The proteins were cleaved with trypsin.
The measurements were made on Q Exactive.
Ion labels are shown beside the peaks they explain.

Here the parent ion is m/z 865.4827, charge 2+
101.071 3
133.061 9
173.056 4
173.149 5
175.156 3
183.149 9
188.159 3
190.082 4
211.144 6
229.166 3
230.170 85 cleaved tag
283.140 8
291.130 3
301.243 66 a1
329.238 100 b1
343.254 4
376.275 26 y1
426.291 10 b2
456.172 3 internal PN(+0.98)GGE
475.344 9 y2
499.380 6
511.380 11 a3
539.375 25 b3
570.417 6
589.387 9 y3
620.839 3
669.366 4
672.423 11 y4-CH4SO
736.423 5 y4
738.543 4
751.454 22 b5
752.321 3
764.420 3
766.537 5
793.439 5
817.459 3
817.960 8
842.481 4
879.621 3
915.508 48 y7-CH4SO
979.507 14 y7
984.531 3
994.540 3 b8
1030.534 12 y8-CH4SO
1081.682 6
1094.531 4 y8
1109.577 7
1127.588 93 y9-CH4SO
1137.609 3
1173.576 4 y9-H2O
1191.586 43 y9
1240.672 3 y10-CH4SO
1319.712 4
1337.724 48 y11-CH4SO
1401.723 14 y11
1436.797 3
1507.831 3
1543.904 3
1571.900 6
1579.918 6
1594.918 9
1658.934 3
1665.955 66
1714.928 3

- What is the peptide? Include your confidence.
  (+229.16)-VPLPN(+0.98)GGEM(+15.99)NVK(+229.16)
Posterior probability: 0.99

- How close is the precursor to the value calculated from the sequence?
  Against the calculated m/z of 865.4816, the error is +1.3 ppm.

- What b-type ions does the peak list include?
  b1, b2, b3, b5 and b8.

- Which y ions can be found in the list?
  y1, y2, y3, y4, y7, y8, y9 and y11.

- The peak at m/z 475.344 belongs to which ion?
  m/z: 475.344 | Ion: y2 | Description: the last 2 residues (VK), charge 1+